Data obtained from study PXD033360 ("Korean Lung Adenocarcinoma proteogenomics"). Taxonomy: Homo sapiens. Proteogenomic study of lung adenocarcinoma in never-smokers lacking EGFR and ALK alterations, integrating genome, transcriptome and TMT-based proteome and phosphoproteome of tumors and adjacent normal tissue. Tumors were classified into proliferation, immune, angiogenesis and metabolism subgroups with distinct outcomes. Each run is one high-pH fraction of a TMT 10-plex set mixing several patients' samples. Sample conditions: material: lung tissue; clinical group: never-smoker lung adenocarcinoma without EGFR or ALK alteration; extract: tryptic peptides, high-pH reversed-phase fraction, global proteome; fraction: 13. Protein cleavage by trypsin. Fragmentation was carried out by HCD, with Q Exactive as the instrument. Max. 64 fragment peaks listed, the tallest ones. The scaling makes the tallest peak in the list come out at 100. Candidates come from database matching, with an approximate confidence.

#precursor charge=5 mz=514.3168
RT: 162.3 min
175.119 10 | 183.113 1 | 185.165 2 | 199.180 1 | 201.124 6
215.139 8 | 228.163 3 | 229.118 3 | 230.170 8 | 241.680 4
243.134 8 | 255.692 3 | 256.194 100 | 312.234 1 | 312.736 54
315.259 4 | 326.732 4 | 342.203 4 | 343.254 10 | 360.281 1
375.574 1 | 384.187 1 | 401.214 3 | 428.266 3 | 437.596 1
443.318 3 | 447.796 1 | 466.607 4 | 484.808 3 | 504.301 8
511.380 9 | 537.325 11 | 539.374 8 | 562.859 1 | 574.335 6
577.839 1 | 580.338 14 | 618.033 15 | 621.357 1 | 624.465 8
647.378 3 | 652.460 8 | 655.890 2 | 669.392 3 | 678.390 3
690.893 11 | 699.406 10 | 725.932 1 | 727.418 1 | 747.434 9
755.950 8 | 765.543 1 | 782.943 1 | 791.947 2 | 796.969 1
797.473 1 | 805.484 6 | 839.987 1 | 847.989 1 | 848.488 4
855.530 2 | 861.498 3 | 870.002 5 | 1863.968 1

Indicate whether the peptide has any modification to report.
Yes, the peptide has a TMT 6/10/11-plex tag on the N-terminus, oxidation on M2 and a TMT 6/10/11-plex tag on K15.

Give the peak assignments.
- y1, 175.119
- whole tag, 230.170
- a1, 315.259
- int. LEV, 342.203
- b1, 343.254
- y7³⁺, 375.574
- y3-NH3, 384.187
- y3, 401.214
- y5²⁺, 428.266
- y9³⁺, 437.596
- y10³⁺, 466.607
- y6²⁺, 484.808
- y11³⁺, 504.301
- y12³⁺, 537.325
- b3-CH4SO, 539.374
- y7²⁺, 562.859
- y13³⁺, 580.338
- y14³⁺, 618.033
- y9-NH3²⁺, 647.378
- b4-CH4SO, 652.460
- y9²⁺, 655.890
- y10-NH3²⁺, 690.893
- y10²⁺, 699.406
- y11-NH3²⁺, 747.434
- y11²⁺, 755.950
- b5-CH4SO, 765.543
- y12-NH3²⁺, 796.969
- y12-NH3²⁺ M+1, 797.473
- y12²⁺, 805.484
- y5, 855.530
- y13-NH3²⁺, 861.498
- y13²⁺, 870.002

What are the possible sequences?
[TMT6plex]-LM[Oxidation]LLLEVISGERLPK[TMT6plex]PER (confidence 0.90)

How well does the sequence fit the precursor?
We calculate m/z 514.3130, so the error is +7.4 ppm.

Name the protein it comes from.
Alpha-actinin-4 (ACTN4, O43707), residues 84 to 101.